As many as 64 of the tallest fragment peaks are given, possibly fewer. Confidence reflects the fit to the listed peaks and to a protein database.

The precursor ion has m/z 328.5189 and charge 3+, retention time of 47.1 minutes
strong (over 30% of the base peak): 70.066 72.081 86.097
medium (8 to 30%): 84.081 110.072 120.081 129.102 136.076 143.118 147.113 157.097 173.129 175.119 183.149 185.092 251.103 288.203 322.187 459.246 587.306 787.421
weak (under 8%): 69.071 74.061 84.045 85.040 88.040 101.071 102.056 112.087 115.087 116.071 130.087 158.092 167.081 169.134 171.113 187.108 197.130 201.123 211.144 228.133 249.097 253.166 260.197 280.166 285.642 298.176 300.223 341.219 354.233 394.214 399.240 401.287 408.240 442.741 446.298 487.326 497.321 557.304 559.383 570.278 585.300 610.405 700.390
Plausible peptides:
1. VPSLQHFR, 0.99
Formula: C45H70N14O11 | Theoretical neutral mass: 982.5348 Da | Precursor error: +0.0 ppm | Matched intensity: 71% | Protein: Transcription factor AP-4 (TFAP4, Q01664) | Position in protein: 11-18 | Species: Homo sapiens | Measured neutral mass: 982.535 Da
Assignments: 70.066 -> immonium P | 72.081 -> immonium V | 84.045 -> immonium Q-NH3 | 86.097 -> immonium L/I | 101.071 -> immonium Q | 110.072 -> immonium H | 112.087 -> immonium R-NH3 | 120.081 -> immonium F | 157.097 -> internal PS-CO | 158.092 -> y1-NH3 | 167.081 -> internal PS-H2O | 169.134 -> a2 | 173.129 -> internal SL-CO | 175.119 -> y1 | 185.092 -> internal PS | 197.130 -> b2 | 201.123 -> internal SL | 280.166 -> internal PSL-H2O | 285.642 -> y4-NH3^2+ | 298.176 -> internal PSL | 322.187 -> y2 | 394.214 -> y6^2+ | 442.741 -> y7^2+ | 459.246 -> y3 | 570.278 -> y4-NH3 | 587.306 -> y4 | 700.390 -> y5 | 787.421 -> y6

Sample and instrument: The specimen is from Homo sapiens. Recorded for this sample: material: cell line; strain: OVCAR5. The enzyme used for digestion was trypsin. The experiment used HCD for fragmentation.